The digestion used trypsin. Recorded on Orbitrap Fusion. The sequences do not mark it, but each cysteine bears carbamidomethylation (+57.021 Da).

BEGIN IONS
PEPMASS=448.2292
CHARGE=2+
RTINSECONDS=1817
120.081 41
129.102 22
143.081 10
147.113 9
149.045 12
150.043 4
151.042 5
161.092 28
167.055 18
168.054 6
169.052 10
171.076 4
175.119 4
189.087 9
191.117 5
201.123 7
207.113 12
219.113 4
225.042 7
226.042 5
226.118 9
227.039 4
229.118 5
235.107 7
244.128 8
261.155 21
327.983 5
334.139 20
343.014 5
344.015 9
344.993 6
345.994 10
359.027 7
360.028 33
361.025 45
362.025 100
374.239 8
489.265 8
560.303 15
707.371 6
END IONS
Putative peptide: TSFADLNK
Confidence: 99%
Modified residues: none
Chemical formula: C39H62N10O14
Error: -0.9 ppm
Explained intensity: 36%
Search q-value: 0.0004
Precursor neutral mass: 894.444 Da
Order not shown by the fragments: T1-S2
Assignments: 147.113 y1, 261.155 y2, 374.239 y3, 489.265 y4, 560.303 y5, 707.371 y6, 189.087 b2, 129.102 y1-H2O, 244.128 y2-NH3, 171.076 b2-H2O, 161.092 a2, 334.139 int(FAD), 120.081 imm F